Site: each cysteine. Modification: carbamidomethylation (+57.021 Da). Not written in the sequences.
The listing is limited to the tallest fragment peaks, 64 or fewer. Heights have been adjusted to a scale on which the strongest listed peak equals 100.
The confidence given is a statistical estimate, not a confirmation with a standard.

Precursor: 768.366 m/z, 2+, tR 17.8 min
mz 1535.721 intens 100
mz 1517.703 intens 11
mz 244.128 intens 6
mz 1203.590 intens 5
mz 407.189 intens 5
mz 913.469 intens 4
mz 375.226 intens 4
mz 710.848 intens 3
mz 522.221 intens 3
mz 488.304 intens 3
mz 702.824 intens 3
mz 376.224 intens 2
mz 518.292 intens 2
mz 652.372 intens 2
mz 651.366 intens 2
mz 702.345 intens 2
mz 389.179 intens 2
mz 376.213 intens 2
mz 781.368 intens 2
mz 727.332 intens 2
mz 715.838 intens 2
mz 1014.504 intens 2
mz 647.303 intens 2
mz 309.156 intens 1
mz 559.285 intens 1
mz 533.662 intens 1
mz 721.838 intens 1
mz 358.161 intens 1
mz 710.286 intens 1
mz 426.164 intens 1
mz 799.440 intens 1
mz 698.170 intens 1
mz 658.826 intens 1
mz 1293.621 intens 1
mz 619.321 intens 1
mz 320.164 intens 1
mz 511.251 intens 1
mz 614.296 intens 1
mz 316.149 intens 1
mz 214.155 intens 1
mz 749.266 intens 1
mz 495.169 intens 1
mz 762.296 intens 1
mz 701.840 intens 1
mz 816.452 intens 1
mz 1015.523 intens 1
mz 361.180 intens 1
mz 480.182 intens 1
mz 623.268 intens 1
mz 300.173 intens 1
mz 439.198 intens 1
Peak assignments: b2 at 244.128, y3 at 375.226, b3-H2O at 389.179, b3 at 407.189, y4 at 488.304, b4 at 522.221, b5 at 623.268, y5 at 651.366, y11-H2O^2+ at 701.840, y11-NH3^2+ at 702.345, y11^2+ at 710.848, y7 at 913.469, y8 at 1014.504, parent at 1535.721
What it could be: {"DKYDTDFYILDK": 0.99}
Share of listed intensity explained: 68% | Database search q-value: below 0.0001 | From protein: Aspartate--tRNA ligase, cytoplasmic (DPS1, P04802) | Residues: 436-447 | Protein's organism: Saccharomyces cerevisiae | Measured neutral mass: 1534.717 Da

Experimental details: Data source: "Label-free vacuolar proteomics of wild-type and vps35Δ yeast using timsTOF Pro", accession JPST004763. Sample species: Saccharomyces cerevisiae. Conditions of this sample: strain: BY4741; material: isolated vacuoles; genotype: vps35 deletion; time: stationary phase. Peptides were generated by digestion with trypsin. MS/MS acquired on timsTOF Pro.